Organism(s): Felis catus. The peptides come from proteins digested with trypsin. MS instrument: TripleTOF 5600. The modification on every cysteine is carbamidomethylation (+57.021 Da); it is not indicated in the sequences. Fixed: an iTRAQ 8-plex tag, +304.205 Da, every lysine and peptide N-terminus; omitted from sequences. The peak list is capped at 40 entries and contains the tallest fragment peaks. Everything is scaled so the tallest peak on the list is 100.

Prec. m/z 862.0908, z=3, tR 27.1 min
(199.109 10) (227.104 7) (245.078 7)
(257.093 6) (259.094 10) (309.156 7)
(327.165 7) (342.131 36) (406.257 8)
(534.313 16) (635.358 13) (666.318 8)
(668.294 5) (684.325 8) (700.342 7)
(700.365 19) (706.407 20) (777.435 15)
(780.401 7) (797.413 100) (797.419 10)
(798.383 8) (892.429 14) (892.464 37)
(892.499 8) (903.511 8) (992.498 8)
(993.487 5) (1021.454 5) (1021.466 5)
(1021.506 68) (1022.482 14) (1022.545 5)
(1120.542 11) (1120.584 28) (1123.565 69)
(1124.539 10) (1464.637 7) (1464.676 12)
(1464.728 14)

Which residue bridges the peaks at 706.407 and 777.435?
The spacing of 71.028 matches alanine (A), whose residue mass is 71.037.

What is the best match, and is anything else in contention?
TQTAADEVPEDPTQPPAREDL
Confidence in the match: firm, 99%

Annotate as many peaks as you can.
int(PT) at 199.109, int(PE) at 227.104, int(DE) at 245.078, int(PTQ-H2O) at 309.156, int(PTQ) at 327.165, int(PED) at 342.131, b1 at 406.257, b2 at 534.313, b3 at 635.358, int(PPARED) at 666.318, y12 2+ at 684.325, y6 at 700.365, b4 at 706.407, b5 at 777.435, y7-NH3 at 780.401, y7 at 797.413, b6 at 892.464, b7 at 1021.506, b8 at 1120.584, y10 at 1123.565, y13 at 1464.676

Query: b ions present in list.
b1, b2, b3, b4, b5, b6, b7 and b8.

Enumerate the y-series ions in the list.
y6, y7, y10, y12 and y13.

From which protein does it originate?
protein disulfide-isomerase (CRELD2, A0ABI7YK38), residues 332 to 352.